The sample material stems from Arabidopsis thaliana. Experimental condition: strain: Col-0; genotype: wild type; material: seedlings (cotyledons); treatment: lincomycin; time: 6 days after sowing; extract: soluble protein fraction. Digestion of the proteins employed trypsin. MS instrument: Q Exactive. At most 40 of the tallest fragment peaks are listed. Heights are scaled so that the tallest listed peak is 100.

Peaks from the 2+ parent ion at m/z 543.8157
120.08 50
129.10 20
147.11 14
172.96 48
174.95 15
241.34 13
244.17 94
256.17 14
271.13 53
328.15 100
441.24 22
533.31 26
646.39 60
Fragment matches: 120.08 F immonium; 129.10 y1-H2O; 147.11 y1; 244.17 y2; 256.17 int(LAA); 271.13 b2; 328.15 b3; 441.24 b4; 533.31 y5; 646.39 y6
ID: [+27.9949]-IEGLLAAFPK (prob. 0.90)
PTMs: formylation on the N-terminus | Molecular formula: C52H83N11O14 | Theoretical neutral mass: 1085.6121 Da | Intensity explained: 86% | Bond coverage: 6 of 9 | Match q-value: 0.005 | Observed mass: 1085.617 Da